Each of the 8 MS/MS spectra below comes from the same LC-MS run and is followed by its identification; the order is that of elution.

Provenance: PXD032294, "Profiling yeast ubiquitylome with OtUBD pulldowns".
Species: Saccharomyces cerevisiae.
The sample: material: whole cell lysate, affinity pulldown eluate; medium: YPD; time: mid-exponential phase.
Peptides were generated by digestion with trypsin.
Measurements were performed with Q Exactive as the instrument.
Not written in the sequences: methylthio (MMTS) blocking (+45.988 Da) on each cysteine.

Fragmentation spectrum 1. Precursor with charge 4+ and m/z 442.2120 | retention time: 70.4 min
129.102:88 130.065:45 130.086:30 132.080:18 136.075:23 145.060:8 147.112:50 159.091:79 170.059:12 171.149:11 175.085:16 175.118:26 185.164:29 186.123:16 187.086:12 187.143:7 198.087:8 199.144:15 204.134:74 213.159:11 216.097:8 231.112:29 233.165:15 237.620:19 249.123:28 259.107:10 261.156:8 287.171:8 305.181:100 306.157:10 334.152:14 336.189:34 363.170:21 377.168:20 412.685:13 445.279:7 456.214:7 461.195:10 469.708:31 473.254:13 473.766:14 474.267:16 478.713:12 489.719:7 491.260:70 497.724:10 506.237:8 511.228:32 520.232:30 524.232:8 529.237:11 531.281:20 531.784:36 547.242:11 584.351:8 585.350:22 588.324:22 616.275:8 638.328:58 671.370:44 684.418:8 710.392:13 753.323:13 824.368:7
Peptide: EFKNDHANTAFWTGK [0.99]
Monoisotopic mass: 1764.8220 Da; Backbone bonds with an ion: 7 of 14; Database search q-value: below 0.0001; Stretches of unproven order: E1-N8
Peaks accounted for:
129.102 88 y1-H2O
130.065 45 n/a
130.086 30 y1-NH3
132.080 18 n/a
136.075 23 n/a
145.060 8 n/a
147.112 50 y1
159.091 79 immonium W
170.059 12 n/a
171.149 11 n/a
175.085 16 n/a
175.118 26 n/a
185.164 29 n/a
186.123 16 y2-H2O
187.086 12 n/a
187.143 7 n/a
198.087 8 int NT-H2O
199.144 15 n/a
204.134 74 y2
213.159 11 n/a
216.097 8 int NT
231.112 29 n/a
233.165 15 n/a
237.620 19 y4-NH3^2
249.123 28 a2
259.107 10 b2-H2O
261.156 8 n/a
287.171 8 y3-H2O
305.181 100 y3
306.157 10 int FW-CO
334.152 14 int FW
336.189 34 n/a
363.170 21 n/a
377.168 20 b6-H2O^2
412.685 13 b7-H2O^2
445.279 7 n/a
456.214 7 n/a
461.195 10 n/a
469.708 31 b8-H2O^2
473.254 13 y4-H2O
473.766 14 n/a
474.267 16 n/a
478.713 12 b8^2
489.719 7 n/a
491.260 70 y4
497.724 10 n/a
506.237 8 int TAFW
511.228 32 n/a
520.232 30 b9-H2O^2
524.232 8 n/a
529.237 11 b9^2
531.281 20 n/a
531.784 36 n/a
547.242 11 n/a
584.351 8 n/a
585.350 22 n/a
588.324 22 n/a
616.275 8 b5-H2O
638.328 58 y5
671.370 44 n/a
684.418 8 n/a
710.392 13 n/a
753.323 13 b6-H2O
824.368 7 b7-H2O

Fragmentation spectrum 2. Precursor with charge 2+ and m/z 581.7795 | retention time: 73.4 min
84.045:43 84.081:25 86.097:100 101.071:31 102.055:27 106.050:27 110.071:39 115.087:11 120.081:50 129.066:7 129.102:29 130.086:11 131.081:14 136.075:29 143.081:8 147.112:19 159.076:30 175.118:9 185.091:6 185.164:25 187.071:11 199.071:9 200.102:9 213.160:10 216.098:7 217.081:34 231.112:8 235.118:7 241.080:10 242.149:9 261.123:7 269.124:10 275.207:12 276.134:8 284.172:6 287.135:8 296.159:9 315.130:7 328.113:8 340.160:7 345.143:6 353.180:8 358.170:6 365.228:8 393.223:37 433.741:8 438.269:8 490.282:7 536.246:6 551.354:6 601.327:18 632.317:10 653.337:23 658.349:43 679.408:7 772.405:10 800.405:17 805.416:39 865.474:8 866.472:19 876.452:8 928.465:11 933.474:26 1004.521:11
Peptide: AAIHPYFQES [0.99]
Monoisotopic mass: 1161.5455 Da; Backbone bonds with an ion: 7 of 9; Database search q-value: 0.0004; Stretches of unproven order: I3-H4
Peaks accounted for:
84.045 43 immonium E-H2O
84.081 25 n/a
86.097 100 immonium L/I
101.071 31 immonium Q
102.055 27 immonium E
106.050 27 y1
110.071 39 immonium H
115.087 11 a2
120.081 50 immonium F
129.066 7 n/a
129.102 29 n/a
130.086 11 n/a
131.081 14 n/a
136.075 29 immonium Y
143.081 8 b2
147.112 19 n/a
159.076 30 n/a
175.118 9 n/a
185.091 6 n/a
185.164 25 n/a
187.071 11 n/a
199.071 9 n/a
200.102 9 n/a
213.160 10 n/a
216.098 7 n/a
217.081 34 y2-H2O
231.112 8 n/a
235.118 7 n/a
241.080 10 n/a
242.149 9 n/a
261.123 7 n/a
269.124 10 n/a
275.207 12 n/a
276.134 8 n/a
284.172 6 n/a
287.135 8 n/a
296.159 9 n/a
315.130 7 n/a
328.113 8 n/a
340.160 7 n/a
345.143 6 y3-H2O
353.180 8 n/a
358.170 6 n/a
365.228 8 a4
393.223 37 b4
433.741 8 n/a
438.269 8 n/a
490.282 7 b5
536.246 6 int PYFQ
551.354 6 n/a
601.327 18 n/a
632.317 10 n/a
653.337 23 b6
658.349 43 n/a
679.408 7 n/a
772.405 10 n/a
800.405 17 b7
805.416 39 n/a
865.474 8 n/a
866.472 19 n/a
876.452 8 n/a
928.465 11 b8
933.474 26 n/a
1004.521 11 n/a

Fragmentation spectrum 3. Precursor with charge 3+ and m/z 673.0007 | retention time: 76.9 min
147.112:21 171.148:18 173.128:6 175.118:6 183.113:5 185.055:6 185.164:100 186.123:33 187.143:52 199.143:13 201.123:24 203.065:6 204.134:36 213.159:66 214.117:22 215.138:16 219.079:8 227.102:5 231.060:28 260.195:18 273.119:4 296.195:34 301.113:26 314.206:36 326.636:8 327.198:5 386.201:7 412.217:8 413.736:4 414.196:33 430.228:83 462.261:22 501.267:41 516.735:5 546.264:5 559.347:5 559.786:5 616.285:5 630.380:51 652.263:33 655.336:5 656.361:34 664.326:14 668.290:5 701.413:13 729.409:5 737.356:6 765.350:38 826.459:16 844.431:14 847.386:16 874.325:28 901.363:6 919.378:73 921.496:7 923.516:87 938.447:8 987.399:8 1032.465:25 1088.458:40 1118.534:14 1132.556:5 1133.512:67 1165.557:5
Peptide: DDVPESSNHIPPPESGVLK [0.90]
Monoisotopic mass: 2015.9800 Da; Backbone bonds with an ion: 7 of 18; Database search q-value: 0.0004; Stretches of unproven order: P4-I10, P13-V17
Peaks accounted for:
147.112 21 y1
171.148 18 n/a
173.128 6 n/a
175.118 6 n/a
183.113 5 n/a
185.055 6 n/a
185.164 100 n/a
186.123 33 n/a
187.143 52 n/a
199.143 13 n/a
201.123 24 n/a
203.065 6 a2
204.134 36 n/a
213.159 66 n/a
214.117 22 n/a
215.138 16 n/a
219.079 8 n/a
227.102 5 n/a
231.060 28 b2
260.195 18 y2
273.119 4 n/a
296.195 34 n/a
301.113 26 n/a
314.206 36 n/a
326.636 8 n/a
327.198 5 n/a
386.201 7 n/a
412.217 8 n/a
413.736 4 y8^2
414.196 33 n/a
430.228 83 n/a
462.261 22 y9^2
501.267 41 n/a
516.735 5 n/a
546.264 5 n/a
559.347 5 n/a
559.786 5 n/a
616.285 5 n/a
630.380 51 n/a
652.263 33 n/a
655.336 5 n/a
656.361 34 n/a
664.326 14 n/a
668.290 5 n/a
701.413 13 n/a
729.409 5 y7
737.356 6 n/a
765.350 38 n/a
826.459 16 y8
844.431 14 y16^2
847.386 16 n/a
874.325 28 n/a
901.363 6 n/a
919.378 73 n/a
921.496 7 n/a
923.516 87 y9
938.447 8 n/a
987.399 8 n/a
1032.465 25 n/a
1088.458 40 n/a
1118.534 14 n/a
1132.556 5 n/a
1133.512 67 n/a
1165.557 5 n/a

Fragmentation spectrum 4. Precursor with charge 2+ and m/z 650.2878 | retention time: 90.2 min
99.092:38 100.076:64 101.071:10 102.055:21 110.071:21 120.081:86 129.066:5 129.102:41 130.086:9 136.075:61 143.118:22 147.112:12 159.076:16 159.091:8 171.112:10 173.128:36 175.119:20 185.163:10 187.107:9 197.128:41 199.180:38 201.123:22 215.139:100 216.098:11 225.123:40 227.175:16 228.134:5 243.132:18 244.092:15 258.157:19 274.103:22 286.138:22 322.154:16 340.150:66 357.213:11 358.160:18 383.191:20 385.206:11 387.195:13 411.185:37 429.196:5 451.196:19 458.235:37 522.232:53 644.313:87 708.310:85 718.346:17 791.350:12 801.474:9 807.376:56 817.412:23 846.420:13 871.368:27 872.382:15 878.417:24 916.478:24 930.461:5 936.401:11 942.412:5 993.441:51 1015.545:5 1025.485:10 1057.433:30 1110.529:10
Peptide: ELDAYWAEM[+15.9949]R [0.99]
Monoisotopic mass: 1298.5601 Da; Backbone bonds with an ion: 8 of 9; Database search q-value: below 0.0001; Stretches of unproven order: E1-L2
Peaks accounted for:
99.092 38 n/a
100.076 64 n/a
101.071 10 n/a
102.055 21 a1
110.071 21 n/a
120.081 86 n/a
129.066 5 n/a
129.102 41 n/a
130.086 9 n/a
136.075 61 immonium Y
143.118 22 n/a
147.112 12 n/a
159.076 16 n/a
159.091 8 immonium W
171.112 10 n/a
173.128 36 n/a
175.119 20 y1
185.163 10 n/a
187.107 9 n/a
197.128 41 n/a
199.180 38 n/a
201.123 22 n/a
215.139 100 a2
216.098 11 n/a
225.123 40 b2-H2O
227.175 16 n/a
228.134 5 n/a
243.132 18 b2
244.092 15 n/a
258.157 19 y2-CH4SO
274.103 22 n/a
286.138 22 n/a
322.154 16 y2
340.150 66 b3-H2O
357.213 11 n/a
358.160 18 b3
383.191 20 n/a
385.206 11 n/a
387.195 13 y3-CH4SO
411.185 37 b4-H2O
429.196 5 b4
451.196 19 y3
458.235 37 y4-CH4SO
522.232 53 y4
644.313 87 y5-CH4SO
708.310 85 y5
718.346 17 n/a
791.350 12 n/a
801.474 9 n/a
807.376 56 y6-CH4SO
817.412 23 n/a
846.420 13 n/a
871.368 27 y6
872.382 15 n/a
878.417 24 y7-CH4SO
916.478 24 n/a
930.461 5 n/a
936.401 11 n/a
942.412 5 y7
993.441 51 y8-CH4SO
1015.545 5 n/a
1025.485 10 n/a
1057.433 30 y8
1110.529 10 n/a

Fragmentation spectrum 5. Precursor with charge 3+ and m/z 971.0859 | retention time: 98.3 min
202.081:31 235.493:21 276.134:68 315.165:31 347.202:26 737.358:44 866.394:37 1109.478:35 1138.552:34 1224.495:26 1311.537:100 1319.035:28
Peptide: FQDEEQTEHLTELSDNEENFEATR [0.90]
Monoisotopic mass: 2910.2428 Da; Backbone bonds with an ion: 7 of 23; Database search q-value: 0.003; Stretches of unproven order: F1-Q2, D3-L13, N16-E17, N19-E21, A22-R24
Peaks accounted for:
202.081 31 n/a
235.493 21 n/a
276.134 68 b2
315.165 31 n/a
347.202 26 y3
737.358 44 y6
866.394 37 y7
1109.478 35 y9
1138.552 34 n/a
1224.495 26 y10
1311.537 100 y11
1319.035 28 n/a

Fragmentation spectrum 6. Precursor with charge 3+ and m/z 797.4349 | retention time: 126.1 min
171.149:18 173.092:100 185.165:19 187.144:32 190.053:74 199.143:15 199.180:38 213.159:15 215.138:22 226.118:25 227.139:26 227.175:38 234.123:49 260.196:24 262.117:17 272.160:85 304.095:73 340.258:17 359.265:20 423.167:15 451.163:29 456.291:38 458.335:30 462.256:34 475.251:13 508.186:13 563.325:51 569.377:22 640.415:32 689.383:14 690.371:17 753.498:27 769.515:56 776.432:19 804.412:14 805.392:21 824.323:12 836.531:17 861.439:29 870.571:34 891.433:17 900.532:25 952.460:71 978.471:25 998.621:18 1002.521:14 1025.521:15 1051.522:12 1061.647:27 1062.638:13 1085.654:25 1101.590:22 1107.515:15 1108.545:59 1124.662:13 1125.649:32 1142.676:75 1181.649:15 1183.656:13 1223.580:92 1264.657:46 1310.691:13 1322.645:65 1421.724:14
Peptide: LILVETPDAQETSLALETYRK [0.90]
Monoisotopic mass: 2389.2741 Da; Backbone bonds with an ion: 5 of 20; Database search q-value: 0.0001; Stretches of unproven order: V4-T6, P7-E11, S13-K21
Peaks accounted for:
171.149 18 n/a
173.092 100 n/a
185.165 19 n/a
187.144 32 n/a
190.053 74 n/a
199.143 15 n/a
199.180 38 a2
213.159 15 n/a
215.138 22 n/a
226.118 25 n/a
227.139 26 n/a
227.175 38 b2
234.123 49 n/a
260.196 24 n/a
262.117 17 n/a
272.160 85 n/a
304.095 73 n/a
340.258 17 b3
359.265 20 n/a
423.167 15 n/a
451.163 29 n/a
456.291 38 n/a
458.335 30 n/a
462.256 34 n/a
475.251 13 n/a
508.186 13 n/a
563.325 51 n/a
569.377 22 n/a
640.415 32 n/a
689.383 14 n/a
690.371 17 n/a
753.498 27 n/a
769.515 56 n/a
776.432 19 n/a
804.412 14 n/a
805.392 21 n/a
824.323 12 n/a
836.531 17 n/a
861.439 29 y15^2
870.571 34 n/a
891.433 17 n/a
900.532 25 n/a
952.460 71 n/a
978.471 25 n/a
998.621 18 n/a
1002.521 14 n/a
1025.521 15 n/a
1051.522 12 n/a
1061.647 27 n/a
1062.638 13 n/a
1085.654 25 n/a
1101.590 22 n/a
1107.515 15 n/a
1108.545 59 n/a
1124.662 13 n/a
1125.649 32 n/a
1142.676 75 n/a
1181.649 15 y10
1183.656 13 n/a
1223.580 92 n/a
1264.657 46 n/a
1310.691 13 b12
1322.645 65 n/a
1421.724 14 y12-NH3

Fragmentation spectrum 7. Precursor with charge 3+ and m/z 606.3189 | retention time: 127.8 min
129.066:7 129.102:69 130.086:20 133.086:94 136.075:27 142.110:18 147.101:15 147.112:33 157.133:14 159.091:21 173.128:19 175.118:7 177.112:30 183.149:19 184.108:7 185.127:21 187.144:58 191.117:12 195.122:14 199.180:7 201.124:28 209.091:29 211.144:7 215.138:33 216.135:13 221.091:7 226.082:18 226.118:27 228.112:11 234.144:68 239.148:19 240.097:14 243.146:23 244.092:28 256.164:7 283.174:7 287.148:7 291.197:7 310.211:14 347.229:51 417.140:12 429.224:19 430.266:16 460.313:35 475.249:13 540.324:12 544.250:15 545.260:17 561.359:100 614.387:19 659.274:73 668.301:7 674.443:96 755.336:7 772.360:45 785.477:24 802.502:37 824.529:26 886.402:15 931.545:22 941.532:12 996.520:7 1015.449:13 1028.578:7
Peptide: NKWDDLNEQLTLLSK [0.99]
Monoisotopic mass: 1815.9367 Da; Backbone bonds with an ion: 13 of 14; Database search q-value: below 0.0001; Stretches of unproven order: N1-K2
Peaks accounted for:
129.066 7 n/a
129.102 69 y1-H2O
130.086 20 y1-NH3
133.086 94 n/a
136.075 27 n/a
142.110 18 n/a
147.101 15 n/a
147.112 33 y1
157.133 14 n/a
159.091 21 immonium W
173.128 19 int LS-CO
175.118 7 n/a
177.112 30 n/a
183.149 19 n/a
184.108 7 n/a
185.127 21 n/a
187.144 58 int LT-CO
191.117 12 n/a
195.122 14 n/a
199.180 7 n/a
201.124 28 int LS
209.091 29 n/a
211.144 7 n/a
215.138 33 int LT
216.135 13 y2-H2O
221.091 7 n/a
226.082 18 int NE-H2O
226.118 27 b2-NH3
228.112 11 n/a
234.144 68 y2
239.148 19 n/a
240.097 14 n/a
243.146 23 b2
244.092 28 int NE
256.164 7 n/a
283.174 7 n/a
287.148 7 n/a
291.197 7 n/a
310.211 14 n/a
347.229 51 y3
417.140 12 int WDD
429.224 19 b3
430.266 16 n/a
460.313 35 y4
475.249 13 n/a
540.324 12 n/a
544.250 15 b4
545.260 17 n/a
561.359 100 y5
614.387 19 n/a
659.274 73 b5
668.301 7 n/a
674.443 96 y6
755.336 7 b6-NH3
772.360 45 b6
785.477 24 y7-NH3
802.502 37 y7
824.529 26 n/a
886.402 15 b7
931.545 22 y8
941.532 12 n/a
996.520 7 n/a
1015.449 13 b8
1028.578 7 n/a

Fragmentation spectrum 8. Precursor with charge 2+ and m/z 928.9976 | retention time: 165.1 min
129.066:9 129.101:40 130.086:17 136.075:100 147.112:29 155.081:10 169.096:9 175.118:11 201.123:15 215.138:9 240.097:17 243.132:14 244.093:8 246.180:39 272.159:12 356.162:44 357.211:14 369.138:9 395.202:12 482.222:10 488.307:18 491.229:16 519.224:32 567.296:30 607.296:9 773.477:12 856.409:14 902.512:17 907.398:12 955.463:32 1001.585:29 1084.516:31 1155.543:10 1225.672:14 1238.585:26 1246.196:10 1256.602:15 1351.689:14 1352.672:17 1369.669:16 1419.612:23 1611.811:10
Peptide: [-17.0265]-QLMYLSHVEATILEVK [0.99]
Monoisotopic mass: 1855.9754 Da; Backbone bonds with an ion: 11 of 15; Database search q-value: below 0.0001; Stretches of unproven order: Q1-M3, S6-H7, L13-E14
Peaks accounted for:
129.066 9 n/a
129.101 40 y1-H2O
130.086 17 y1-NH3
136.075 100 immonium Y
147.112 29 y1
155.081 10 n/a
169.096 9 n/a
175.118 11 n/a
201.123 15 int LS
215.138 9 int TI
240.097 17 n/a
243.132 14 int LE
244.093 8 n/a
246.180 39 y2
272.159 12 n/a
356.162 44 b3
357.211 14 y3-H2O
369.138 9 n/a
395.202 12 n/a
482.222 10 n/a
488.307 18 y4
491.229 16 a4
519.224 32 b4
567.296 30 n/a
607.296 9 n/a
773.477 12 y7
856.409 14 b7
902.512 17 y8
907.398 12 n/a
955.463 32 b8
1001.585 29 y9
1084.516 31 b9
1155.543 10 b10
1225.672 14 y11
1238.585 26 b11-H2O
1246.196 10 n/a
1256.602 15 b11
1351.689 14 b12-H2O
1352.672 17 b12-NH3
1369.669 16 b12
1419.612 23 n/a
1611.811 10 b14